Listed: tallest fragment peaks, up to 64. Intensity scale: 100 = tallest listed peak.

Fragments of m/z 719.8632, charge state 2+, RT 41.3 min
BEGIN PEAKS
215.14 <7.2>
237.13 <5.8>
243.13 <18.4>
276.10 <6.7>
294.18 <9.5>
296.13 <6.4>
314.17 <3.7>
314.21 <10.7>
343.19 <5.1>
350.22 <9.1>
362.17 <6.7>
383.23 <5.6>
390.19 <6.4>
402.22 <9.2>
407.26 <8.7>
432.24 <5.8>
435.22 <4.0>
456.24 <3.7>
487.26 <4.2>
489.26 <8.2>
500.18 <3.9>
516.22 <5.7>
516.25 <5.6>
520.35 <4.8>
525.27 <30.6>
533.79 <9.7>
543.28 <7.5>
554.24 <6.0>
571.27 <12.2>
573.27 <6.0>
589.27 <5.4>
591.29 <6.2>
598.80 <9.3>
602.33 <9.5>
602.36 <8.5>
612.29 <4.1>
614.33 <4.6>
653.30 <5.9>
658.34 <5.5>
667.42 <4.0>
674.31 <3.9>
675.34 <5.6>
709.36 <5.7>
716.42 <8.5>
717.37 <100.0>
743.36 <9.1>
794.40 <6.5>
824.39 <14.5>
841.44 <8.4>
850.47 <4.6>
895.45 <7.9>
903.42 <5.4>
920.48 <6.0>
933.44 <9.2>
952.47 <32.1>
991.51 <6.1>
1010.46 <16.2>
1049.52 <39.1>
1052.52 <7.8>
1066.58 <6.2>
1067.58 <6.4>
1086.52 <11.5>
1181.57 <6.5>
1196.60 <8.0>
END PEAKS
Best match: IEFPGTYQGVAEK
Posterior probability: 0.90
Molecular formula: C66H99N15O21 | Explained intensity: 26% | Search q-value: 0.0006 | Observed mass: 1437.712 Da | Residues the ladder does not order: I1-E2, Y7-K13
Annotated peaks:
794.40 → y7
895.45 → y8
952.47 → y9
1049.52 → y10
525.27 → y10^2
1196.60 → y11
598.80 → y11^2
243.13 → b2
487.26 → b4
215.14 → a2

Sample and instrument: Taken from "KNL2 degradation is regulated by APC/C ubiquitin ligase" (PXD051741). Sample origin: Arabidopsis thaliana. Sample details: extract: IgG bead affinity purification, in-gel tryptic digest. Proteins were subjected to digestion with trypsin. The mass spectrometer used for acquisition was maXis.